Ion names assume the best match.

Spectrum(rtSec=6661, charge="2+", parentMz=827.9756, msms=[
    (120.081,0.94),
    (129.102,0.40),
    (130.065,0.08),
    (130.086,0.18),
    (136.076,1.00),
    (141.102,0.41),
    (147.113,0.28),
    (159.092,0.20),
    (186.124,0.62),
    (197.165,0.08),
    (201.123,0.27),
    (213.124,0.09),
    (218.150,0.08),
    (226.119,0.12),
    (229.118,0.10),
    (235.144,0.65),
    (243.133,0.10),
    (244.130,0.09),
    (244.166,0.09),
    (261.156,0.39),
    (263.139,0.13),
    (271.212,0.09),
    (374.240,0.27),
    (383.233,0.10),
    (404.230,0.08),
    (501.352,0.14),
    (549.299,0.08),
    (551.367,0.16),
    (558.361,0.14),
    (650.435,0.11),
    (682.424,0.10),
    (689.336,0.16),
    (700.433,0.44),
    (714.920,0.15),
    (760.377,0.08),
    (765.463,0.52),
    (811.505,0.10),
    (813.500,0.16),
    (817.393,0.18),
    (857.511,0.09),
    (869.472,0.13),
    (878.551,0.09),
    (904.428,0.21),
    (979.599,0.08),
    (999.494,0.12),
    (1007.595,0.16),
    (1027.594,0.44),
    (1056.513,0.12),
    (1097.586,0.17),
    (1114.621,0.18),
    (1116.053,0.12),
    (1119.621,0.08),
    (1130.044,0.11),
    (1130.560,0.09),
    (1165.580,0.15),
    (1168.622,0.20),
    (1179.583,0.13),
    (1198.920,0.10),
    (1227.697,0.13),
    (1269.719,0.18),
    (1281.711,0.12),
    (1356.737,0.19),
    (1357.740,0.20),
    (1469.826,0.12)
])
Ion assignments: y(1) +K = 147.113; y(2) +N = 261.156; y(3) +L = 374.240; y(5) +AI = 558.361; y(8) +ALD = 857.511; y(10) +EQ = 1114.621; y(11) +I = 1227.697; y(12) +E = 1356.737; y(13) +L = 1469.826; b(7) = 869.472; b(9) +LD = 1097.586; b(9) 2+ = 549.299; b(10) +A = 1168.622; b(11) +I = 1281.711; y(1)-H2O = 129.102; y(1)-NH3 = 130.086; y(2)-NH3 = 244.130; a(2) = 271.212; y(12) isotope = 1357.740
Candidate: K[Carbamidomethyl]LEIEQALDAILNK (prob. 0.85); alternatively [Carbamidomethyl]-KLEIEQALDAILNK (prob. 0.05)
The doubt is over which residue is modified.
Modifications: carbamidomethylation on K1 | Share of listed intensity explained: 26% | Order not fixed by the main ion series: E5-Q6, L8-D9

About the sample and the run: Proteins were cut into peptides with trypsin. Fragment spectra were generated by HCD and measured on Orbitrap Exploris 480.